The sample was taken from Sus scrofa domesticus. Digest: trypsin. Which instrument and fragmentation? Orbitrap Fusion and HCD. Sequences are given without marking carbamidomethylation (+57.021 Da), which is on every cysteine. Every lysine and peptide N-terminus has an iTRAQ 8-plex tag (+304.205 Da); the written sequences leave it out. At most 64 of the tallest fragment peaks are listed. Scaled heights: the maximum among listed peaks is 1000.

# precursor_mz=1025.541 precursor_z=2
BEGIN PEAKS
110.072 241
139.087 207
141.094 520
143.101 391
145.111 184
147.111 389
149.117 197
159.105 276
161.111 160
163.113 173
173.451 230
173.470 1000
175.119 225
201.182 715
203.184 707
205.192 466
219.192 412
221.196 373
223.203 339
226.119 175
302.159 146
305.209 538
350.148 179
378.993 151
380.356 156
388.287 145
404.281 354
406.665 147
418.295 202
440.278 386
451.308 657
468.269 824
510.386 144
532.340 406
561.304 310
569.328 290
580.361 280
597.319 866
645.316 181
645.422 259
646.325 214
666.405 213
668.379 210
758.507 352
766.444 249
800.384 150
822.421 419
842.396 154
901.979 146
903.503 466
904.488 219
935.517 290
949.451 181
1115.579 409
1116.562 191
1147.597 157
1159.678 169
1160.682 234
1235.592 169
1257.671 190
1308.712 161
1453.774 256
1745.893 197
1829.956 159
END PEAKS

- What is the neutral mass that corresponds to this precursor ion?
  By the relation M = (m/z − 1.00728) × 2, M is 2049.067 Da.

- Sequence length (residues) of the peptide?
  Residues: 11.

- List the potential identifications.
  YEPQLPDHWEK
Confidence: confident

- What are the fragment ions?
  580.361 y(2); 766.444 y(3); 903.503 y(4); 1115.579 y(6); 1453.774 y(9); 468.269 b(1); 597.319 b(2); 822.421 b(4); 935.517 b(5); 1147.597 b(7); 800.384 b(10)++; 440.278 a(1); 569.328 a(2); 350.148 PDH internal; 110.072 Imm-H

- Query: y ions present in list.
  y2, y3, y4, y6 and y9.

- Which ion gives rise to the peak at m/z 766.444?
  It is y(3) at m/z 766.444: the last 3 residues (WEK), charge 1+.